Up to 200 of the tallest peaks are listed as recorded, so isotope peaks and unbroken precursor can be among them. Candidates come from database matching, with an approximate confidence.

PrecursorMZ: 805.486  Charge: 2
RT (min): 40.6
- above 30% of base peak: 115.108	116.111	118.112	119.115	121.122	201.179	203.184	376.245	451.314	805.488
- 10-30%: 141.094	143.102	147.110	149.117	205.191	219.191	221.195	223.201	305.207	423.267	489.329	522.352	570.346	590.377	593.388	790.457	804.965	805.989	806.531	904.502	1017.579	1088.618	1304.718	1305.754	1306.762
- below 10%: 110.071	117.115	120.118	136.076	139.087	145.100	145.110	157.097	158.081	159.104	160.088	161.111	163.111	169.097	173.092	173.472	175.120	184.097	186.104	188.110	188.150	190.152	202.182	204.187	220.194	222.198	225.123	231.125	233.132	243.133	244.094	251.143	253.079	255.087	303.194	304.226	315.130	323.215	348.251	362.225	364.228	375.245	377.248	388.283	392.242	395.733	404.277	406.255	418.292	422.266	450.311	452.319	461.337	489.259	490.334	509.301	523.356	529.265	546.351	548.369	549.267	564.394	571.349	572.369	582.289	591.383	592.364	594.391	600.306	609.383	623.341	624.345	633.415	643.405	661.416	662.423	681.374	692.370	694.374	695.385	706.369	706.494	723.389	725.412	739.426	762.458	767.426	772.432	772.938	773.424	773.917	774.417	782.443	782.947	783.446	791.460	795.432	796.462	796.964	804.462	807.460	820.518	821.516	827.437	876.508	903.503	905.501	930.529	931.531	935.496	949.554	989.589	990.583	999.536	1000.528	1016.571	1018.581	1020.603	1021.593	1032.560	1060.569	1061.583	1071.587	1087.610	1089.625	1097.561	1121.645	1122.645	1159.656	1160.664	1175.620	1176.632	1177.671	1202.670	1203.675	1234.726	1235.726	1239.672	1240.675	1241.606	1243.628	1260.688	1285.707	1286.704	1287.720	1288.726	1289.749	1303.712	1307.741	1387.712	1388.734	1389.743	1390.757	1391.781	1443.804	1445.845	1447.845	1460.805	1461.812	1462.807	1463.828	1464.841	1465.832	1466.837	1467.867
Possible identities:
#1 [iTRAQ8plex]-AITAENLAAK[iTRAQ8plex], confident
Modifications: an iTRAQ 8-plex tag on the N-terminus and an iTRAQ 8-plex tag on K10
Elemental formula: C57[13C]14H124N18[15N]2O21
Theoretical neutral mass: 1608.9660 Da
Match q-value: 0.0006
Taxon: Sus scrofa
Stretches of unproven order: none
Ion assignments: 451.314: y1; 522.352: y2; 593.388: y3; 820.518: y5; 949.554: y6; 1020.603: y7; 1121.645: y8; 1234.726: y9; 376.245: b1; 489.329: b2; 590.377: b3; 661.416: b4; 790.457: b5; 904.502: b6; 1017.579: b7; 1088.618: b8; 1159.656: b9; 931.531: y6-H2O; 572.369: b3-H2O; 643.405: b4-H2O; 1071.587: b8-NH3; 348.251: a1; 461.337: a2; 633.415: a4; 762.458: a5; 876.508: a6; 989.589: a7; 805.488: parent++; 315.130: int. AEN; 115.108: reporter ion; 116.111: reporter ion; 117.115: reporter ion; 118.112: reporter ion; 119.115: reporter ion; 120.118: reporter ion; 121.122: reporter ion; 377.248: b1 13C; 452.319: y1 13C; 490.334: b2 13C; 523.356: y2 13C; 591.383: b3 13C; 594.391: y3 13C; 662.423: b4 13C; 791.460: b5 13C; 805.989: parent++ 13C; 821.516: y5 13C; 905.501: b6 13C; 1018.581: b7 13C; 1089.625: b8 13C; 1122.645: y8 13C; 1160.664: b9 13C; 1235.726: y9 13C

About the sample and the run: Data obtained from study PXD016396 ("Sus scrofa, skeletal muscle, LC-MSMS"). The sample comes from Sus scrofa domesticus. Recorded for this sample: run type: fraction series; strain: Duroc x Landrace x Large White crossbred; material: longissimus dorsi skeletal muscle; multiplexed diets: control (1.31% lysine), lysine deficiency (0.83% lysine), lysine rescue, pooled reference; fraction: 14. Enzymatic digestion was performed using trypsin. The spectra come from Orbitrap Fusion, and fragmentation was by HCD.